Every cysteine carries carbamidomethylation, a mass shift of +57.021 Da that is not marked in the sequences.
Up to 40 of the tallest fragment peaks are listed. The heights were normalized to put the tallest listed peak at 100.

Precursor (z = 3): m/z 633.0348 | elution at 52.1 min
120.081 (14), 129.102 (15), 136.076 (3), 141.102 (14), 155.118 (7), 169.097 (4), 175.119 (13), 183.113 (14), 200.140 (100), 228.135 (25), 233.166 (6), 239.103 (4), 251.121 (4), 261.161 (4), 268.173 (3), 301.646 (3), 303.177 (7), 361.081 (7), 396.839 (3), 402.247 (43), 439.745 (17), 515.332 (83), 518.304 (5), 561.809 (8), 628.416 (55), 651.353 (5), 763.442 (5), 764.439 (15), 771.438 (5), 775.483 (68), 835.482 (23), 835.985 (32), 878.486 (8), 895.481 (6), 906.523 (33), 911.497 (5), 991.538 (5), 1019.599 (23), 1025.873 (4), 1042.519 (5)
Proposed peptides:
#1 NIKRPPGDIMFLLVQR (very strong)
Monoisotopic mass: 1896.0768 Da
Precursor error: +3.1 ppm
Share of listed intensity explained: 80%
From protein: Ubiquitin carboxyl-terminal hydrolase 39 (USP39, Q53GS9)
Residues: 261-276
Species: Homo sapiens
Measured neutral mass: 1896.083 Da
Stretches of unproven order: N1-I2, R4-D8
Assignments: {"a2": 200.140, "y4": 515.332, "y6": 775.483, "y5": 628.416, "y3": 402.247, "y7": 906.523, "y14^2 13C": 835.985, "b2": 228.135, "y14^2": 835.482, "y8": 1019.599, "b8^2": 439.745, "F immonium": 120.081, "y1": 175.119, "b8": 878.486, "b10^2": 561.809, "y2": 303.177, "internal-FL-28": 233.166, "y13^2": 771.438, "internal-FL": 261.161}

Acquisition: The specimen is from Homo sapiens. Protein digestion was performed with trypsin. Tandem mass spectra were obtained by HCD.